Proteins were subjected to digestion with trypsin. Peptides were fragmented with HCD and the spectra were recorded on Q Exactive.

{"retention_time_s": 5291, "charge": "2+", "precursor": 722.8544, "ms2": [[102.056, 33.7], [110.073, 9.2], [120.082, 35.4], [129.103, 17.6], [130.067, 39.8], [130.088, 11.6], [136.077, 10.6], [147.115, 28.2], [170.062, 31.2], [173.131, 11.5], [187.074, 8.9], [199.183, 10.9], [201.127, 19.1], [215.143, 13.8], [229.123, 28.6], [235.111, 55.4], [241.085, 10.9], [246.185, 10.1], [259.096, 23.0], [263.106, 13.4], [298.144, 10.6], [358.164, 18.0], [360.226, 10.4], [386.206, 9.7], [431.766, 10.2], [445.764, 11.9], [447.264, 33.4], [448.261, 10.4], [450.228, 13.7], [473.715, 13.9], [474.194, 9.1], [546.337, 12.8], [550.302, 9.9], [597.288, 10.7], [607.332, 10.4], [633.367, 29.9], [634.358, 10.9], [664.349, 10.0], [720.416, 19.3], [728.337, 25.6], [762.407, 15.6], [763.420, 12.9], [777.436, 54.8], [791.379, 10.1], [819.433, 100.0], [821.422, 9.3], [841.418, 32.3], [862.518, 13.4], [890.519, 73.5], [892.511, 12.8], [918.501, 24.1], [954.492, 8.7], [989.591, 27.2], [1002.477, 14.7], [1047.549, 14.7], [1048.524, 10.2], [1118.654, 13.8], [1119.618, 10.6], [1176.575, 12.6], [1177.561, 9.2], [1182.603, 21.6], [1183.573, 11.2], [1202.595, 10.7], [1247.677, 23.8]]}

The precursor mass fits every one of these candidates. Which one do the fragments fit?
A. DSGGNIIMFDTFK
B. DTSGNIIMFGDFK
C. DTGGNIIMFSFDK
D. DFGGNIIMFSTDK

D - DFGGNIIMFSTDK. b and y ions with a match: 1 for A, 1 for B, 1 for C and 8 for D.

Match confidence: 99%
Peak assignments: 147.115 y1; 450.228 y4; 597.288 y5; 728.337 y6; 841.418 y7; 954.492 y8; 1182.603 y11; 263.106 b2; 1183.573 b11; 129.103 y1-H2O; 130.088 y1-NH3; 235.111 a2; 120.082 immonium F